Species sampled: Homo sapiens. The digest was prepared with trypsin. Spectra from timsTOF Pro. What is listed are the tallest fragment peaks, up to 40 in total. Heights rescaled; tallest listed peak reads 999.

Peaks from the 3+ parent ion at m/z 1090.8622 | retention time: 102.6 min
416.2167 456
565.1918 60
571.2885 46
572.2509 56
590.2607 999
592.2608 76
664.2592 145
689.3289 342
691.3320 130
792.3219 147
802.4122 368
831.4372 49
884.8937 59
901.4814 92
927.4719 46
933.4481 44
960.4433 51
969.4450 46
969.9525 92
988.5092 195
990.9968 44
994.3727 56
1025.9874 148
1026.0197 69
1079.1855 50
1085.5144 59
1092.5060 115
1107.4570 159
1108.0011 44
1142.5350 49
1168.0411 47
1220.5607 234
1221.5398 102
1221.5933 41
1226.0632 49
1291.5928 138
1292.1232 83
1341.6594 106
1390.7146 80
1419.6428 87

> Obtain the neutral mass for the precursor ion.
In daltons, 3269.565, from (m/z − 1.00728) × 3.

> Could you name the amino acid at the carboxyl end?
K = lysine.

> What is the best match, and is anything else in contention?
NYDGDVQSDILAQGFGSLGLMTSVLVC[Propionamide]PDGK
Conf.: secure
Close rivals: none

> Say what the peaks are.
416.2167 = y4; 565.1918 = b5; 572.2509 = y5-H2O; 590.2607 = y5; 664.2592 = b6; 689.3289 = y6; 792.3219 = b7; 802.4122 = y7; 901.4814 = y8; 988.5092 = y9; 994.3727 = b9; 1026.0197 = y20^2+; 1107.4570 = b10; 1220.5607 = b11; 1291.5928 = b12; 1390.7146 = y13; 1419.6428 = b13

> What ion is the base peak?
What appears at m/z 590.2607 is y5, namely the last 5 residues (CPDGK), charge 1+.

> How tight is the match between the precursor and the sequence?
From the calculated m/z, 1090.8601, an error of +1.9 ppm follows.

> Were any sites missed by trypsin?
None present.